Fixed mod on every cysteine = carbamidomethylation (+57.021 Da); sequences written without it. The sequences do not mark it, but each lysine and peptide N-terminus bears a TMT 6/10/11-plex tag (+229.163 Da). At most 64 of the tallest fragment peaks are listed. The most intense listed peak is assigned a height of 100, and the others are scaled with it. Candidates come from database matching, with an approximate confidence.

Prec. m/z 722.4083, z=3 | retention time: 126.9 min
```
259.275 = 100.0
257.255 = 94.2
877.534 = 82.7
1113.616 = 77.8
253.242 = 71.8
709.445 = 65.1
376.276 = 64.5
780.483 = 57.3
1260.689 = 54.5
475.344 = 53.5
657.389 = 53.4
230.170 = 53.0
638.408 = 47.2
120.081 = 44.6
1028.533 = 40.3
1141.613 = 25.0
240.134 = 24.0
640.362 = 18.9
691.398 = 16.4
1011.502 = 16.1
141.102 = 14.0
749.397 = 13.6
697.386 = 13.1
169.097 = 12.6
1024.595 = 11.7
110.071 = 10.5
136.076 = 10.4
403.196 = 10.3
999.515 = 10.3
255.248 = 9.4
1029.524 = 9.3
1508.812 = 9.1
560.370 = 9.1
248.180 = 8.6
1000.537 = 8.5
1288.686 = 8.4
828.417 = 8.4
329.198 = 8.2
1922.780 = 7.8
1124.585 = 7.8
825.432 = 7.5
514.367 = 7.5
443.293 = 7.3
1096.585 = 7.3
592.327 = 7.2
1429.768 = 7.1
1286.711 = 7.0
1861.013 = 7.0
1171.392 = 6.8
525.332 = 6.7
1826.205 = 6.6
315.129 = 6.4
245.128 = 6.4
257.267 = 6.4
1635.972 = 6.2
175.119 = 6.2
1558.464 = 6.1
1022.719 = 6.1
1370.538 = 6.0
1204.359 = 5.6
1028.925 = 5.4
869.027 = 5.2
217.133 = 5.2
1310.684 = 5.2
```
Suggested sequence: GRVN(deam)GQEGIFPAAYVK
Reliability: 95%
PTMs: deamidation on N4
Calculated monoisotopic mass: 2164.2046 Da
Share of listed intensity explained: 66%
Backbone bonds with an ion: 10 of 15
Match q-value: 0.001
Neutral mass: 2164.203 Da
Order taken from the database: G1-R2, V3-N4, G5-G8
Peak labels:
```
259.275 = 100.0 ?
257.255 = 94.2 ?
877.534 = 82.7 y6
1113.616 = 77.8 a9
253.242 = 71.8 ?
709.445 = 65.1 y4
376.276 = 64.5 y1
780.483 = 57.3 y5
1260.689 = 54.5 a10
475.344 = 53.5 y2
657.389 = 53.4 b4
230.170 = 53.0 tag ion
638.408 = 47.2 y3
120.081 = 44.6 imm(F)
1028.533 = 40.3 b8
1141.613 = 25.0 b9
240.134 = 24.0 PAA internal
640.362 = 18.9 b4-NH3
691.398 = 16.4 ?
1011.502 = 16.1 b8-NH3
141.102 = 14.0 PA-CO internal
749.397 = 13.6 ?
697.386 = 13.1 b5-NH3
169.097 = 12.6 PA internal
1024.595 = 11.7 y7
110.071 = 10.5 ?
136.076 = 10.4 imm(Y)
403.196 = 10.3 PAAY internal
999.515 = 10.3 ?
255.248 = 9.4 ?
1029.524 = 9.3 ?
1508.812 = 9.1 ?
560.370 = 9.1 ?
248.180 = 8.6 ?
1000.537 = 8.5 a8
1288.686 = 8.4 b10
828.417 = 8.4 ?
329.198 = 8.2 b4^2
1922.780 = 7.8 ?
1124.585 = 7.8 b9-NH3
825.432 = 7.5 ?
514.367 = 7.5 a3
443.293 = 7.3 b2
1096.585 = 7.3 ?
592.327 = 7.2 ?
1429.768 = 7.1 ?
1286.711 = 7.0 ?
1861.013 = 7.0 y15-H2O
1171.392 = 6.8 ?
525.332 = 6.7 b3-NH3
1826.205 = 6.6 ?
315.129 = 6.4 GQE internal
245.128 = 6.4 FP internal
257.267 = 6.4 ?
1635.972 = 6.2 ?
175.119 = 6.2 ?
1558.464 = 6.1 ?
1022.719 = 6.1 ?
1370.538 = 6.0 ?
1204.359 = 5.6 ?
1028.925 = 5.4 ?
869.027 = 5.2 ?
217.133 = 5.2 FP-CO internal
1310.684 = 5.2 ?
```

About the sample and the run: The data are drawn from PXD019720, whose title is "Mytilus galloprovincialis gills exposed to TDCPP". Sample species: Mytilus galloprovincialis. Sample conditions: run type: fraction series; material: gills; mixed conditions: control, solvent control (acetone) and TDCPP 10 µg/L at 7 and 28 days; extract: high pH reversed-phase peptide fraction; fraction: fraction 5. Protease for the digest: trypsin. The measurements were made on LTQ Orbitrap Elite.